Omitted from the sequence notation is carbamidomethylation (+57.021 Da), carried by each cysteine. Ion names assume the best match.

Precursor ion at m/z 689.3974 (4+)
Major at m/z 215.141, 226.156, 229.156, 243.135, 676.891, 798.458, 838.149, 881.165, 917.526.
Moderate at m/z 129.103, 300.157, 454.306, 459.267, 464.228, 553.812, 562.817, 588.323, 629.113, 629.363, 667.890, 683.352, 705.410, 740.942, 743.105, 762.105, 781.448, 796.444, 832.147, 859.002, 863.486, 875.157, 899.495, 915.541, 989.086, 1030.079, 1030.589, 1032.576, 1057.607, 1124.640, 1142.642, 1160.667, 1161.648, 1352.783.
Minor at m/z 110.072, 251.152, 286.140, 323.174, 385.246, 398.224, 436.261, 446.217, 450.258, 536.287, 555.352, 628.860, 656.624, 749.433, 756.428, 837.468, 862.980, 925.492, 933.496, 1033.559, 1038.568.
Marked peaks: 229.156 y2, 454.306 y4, 555.352 y5, 749.433 y7, 917.526 y9, 459.267 y9^2+, 1352.783 y13, 676.891 y13^2+, 740.942 y14^2+, 859.002 y16^2+, 915.541 y17^2+, 989.086 y18^2+, 1057.607 y19^2+, 705.410 y19^3+, 743.105 y20^3+, 781.448 y21^3+, 838.149 y23^3+, 628.860 y23^4+, 881.165 y24^3+, 243.135 b2, 300.157 b3, 925.492 b8, 1038.568 b9, 588.323 b10^2+, 862.980 b15^2+, 875.157 b24^3+, 450.258 y9-H2O^2+, 667.890 y13-H2O^2+, 215.141 a2, 226.156 int KP, 251.152 int IH, 286.140 int GLD, 323.174 int PPQ, 398.224 int IHF, 436.261 int PPQL, 464.228 int PAGHT, 110.072 imm(H), 629.113 y23^4+ 13C, 629.363 y23^4+ 13C2, 863.486 b15^2+ 13C
Candidate sequences:
#1 IEGLDIHFIHVKPPQLPAGHTPKPL (confidence 0.99)
PTMs: none; Elemental formula: C130H204N34O32; Precursor mass error: +8.1 ppm; Cleavages seen: 19 of 24; Protein: Epoxide hydrolase 1 (EPHX1, P07099); Location: 120-144; Protein's organism: Homo sapiens; Neutral mass: 2753.560 Da

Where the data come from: The sample originates from Homo sapiens. The fragmentation method was HCD.